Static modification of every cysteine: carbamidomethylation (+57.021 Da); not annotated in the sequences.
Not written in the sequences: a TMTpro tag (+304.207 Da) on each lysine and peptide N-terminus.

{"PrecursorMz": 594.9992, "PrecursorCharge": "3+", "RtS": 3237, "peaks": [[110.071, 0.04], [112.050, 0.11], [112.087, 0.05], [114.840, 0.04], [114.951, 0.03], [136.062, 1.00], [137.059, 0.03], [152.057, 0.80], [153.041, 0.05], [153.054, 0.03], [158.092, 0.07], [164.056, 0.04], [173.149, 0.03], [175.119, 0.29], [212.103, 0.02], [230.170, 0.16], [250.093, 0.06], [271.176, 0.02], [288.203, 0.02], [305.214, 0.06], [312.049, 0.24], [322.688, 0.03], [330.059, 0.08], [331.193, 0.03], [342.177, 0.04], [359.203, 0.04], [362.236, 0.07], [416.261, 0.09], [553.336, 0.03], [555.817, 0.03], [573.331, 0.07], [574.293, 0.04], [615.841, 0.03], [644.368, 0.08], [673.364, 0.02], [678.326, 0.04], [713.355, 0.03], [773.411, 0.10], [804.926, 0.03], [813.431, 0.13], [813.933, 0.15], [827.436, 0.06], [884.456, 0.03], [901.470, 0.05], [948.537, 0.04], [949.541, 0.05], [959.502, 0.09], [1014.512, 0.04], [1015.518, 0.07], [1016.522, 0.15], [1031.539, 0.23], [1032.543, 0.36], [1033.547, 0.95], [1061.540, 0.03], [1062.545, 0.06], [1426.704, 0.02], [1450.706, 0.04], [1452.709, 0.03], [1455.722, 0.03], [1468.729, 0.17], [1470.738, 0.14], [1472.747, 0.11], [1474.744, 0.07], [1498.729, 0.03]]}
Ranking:
- EEDKVGGTPSR 0.90
Modified residues: only the fixed ones | Formula: C63[13C]14H129N17[15N]4O26 | Mass error: -0.6 ppm | Matched intensity: 10% | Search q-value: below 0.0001 | From protein: Synaptopodin-2 (SYNPO2, Q9UMS6) | Taxon: Homo sapiens
Labelled peaks:
| m/z | ion |
|---|---|
| 175.119 | y(1) |
| 158.092 | y(1)-NH3 |
| 305.214 | whole tag |
| 112.087 | imm. R-NH3 |
| 359.203 | y(3) |
| 342.177 | y(3)-NH3 |
| 678.326 | b(3) |
| 574.293 | y(6) |
| 555.817 | b(4)^2 |
| 553.336 | y(8)^2 |
| 673.364 | y(7) |
Likely co-fragmented peptide: GPNAEQLR, charge 2, m/z 594.84; its peaks: y(2) 288.203, y(3) 416.261, b(3) 573.331, b(4) 644.368, b(5) 773.411, y(7) 827.436, b(6) 901.470

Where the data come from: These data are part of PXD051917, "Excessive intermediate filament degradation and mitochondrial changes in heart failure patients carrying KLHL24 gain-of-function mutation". The sample under study is from Homo sapiens. The proteins underwent trypsin digestion. Acquired on Orbitrap Exploris 480 with HCD.